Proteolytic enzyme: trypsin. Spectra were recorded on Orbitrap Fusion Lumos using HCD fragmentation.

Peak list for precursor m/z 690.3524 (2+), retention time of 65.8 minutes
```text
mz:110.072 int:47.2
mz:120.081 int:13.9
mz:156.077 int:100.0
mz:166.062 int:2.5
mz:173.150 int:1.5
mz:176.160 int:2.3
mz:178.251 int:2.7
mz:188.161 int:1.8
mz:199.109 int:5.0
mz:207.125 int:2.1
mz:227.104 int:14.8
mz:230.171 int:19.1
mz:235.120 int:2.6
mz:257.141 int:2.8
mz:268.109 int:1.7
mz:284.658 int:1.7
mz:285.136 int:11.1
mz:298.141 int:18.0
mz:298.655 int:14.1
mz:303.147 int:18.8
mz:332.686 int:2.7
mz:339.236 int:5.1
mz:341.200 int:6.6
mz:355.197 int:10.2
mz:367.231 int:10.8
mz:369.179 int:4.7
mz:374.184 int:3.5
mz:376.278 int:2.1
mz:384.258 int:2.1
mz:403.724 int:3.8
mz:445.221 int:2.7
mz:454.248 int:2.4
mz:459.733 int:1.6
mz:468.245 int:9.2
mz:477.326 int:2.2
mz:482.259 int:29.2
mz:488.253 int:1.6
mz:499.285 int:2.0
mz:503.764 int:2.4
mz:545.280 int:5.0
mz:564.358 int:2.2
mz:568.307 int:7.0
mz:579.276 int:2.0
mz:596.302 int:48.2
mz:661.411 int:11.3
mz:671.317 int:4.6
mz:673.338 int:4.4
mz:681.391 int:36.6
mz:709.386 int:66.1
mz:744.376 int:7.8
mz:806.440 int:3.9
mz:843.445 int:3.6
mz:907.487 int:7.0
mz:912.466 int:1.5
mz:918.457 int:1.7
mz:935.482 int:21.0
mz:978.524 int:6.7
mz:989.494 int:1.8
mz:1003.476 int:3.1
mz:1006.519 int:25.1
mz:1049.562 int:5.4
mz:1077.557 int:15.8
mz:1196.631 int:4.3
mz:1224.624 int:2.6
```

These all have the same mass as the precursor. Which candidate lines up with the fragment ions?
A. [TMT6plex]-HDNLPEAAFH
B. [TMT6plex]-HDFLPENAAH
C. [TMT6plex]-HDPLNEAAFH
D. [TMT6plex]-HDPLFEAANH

Option A: [TMT6plex]-HDNLPEAAFH. The b and y ions that match come to 17 for A, 4 for B, 14 for C and 4 for D.

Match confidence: 0.99
Assigned peaks:
156.077	y1
709.386	b4
596.302	b3
110.072	immonium H
681.391	a4
482.259	b2
1006.519	b7
935.482	b6
230.171	tag ion
303.147	y2
298.141	internal-PEA
1077.557	b8
227.104	internal-PE
120.081	immonium F
285.136	y2-H2O
367.231	b1
468.245	b6++
568.307	a3
907.487	a6
978.524	a7
1049.562	a8
339.236	a1
199.109	internal-PE-CO
369.179	internal-PEAA
671.317	y6
1196.631	a9
806.440	b5
403.724	b5++
374.184	y3
445.221	y4
1224.624	b9
503.764	b7++
579.276	b3-NH3
989.494	b7-NH3
918.457	b6-NH3
459.733	b6-NH3++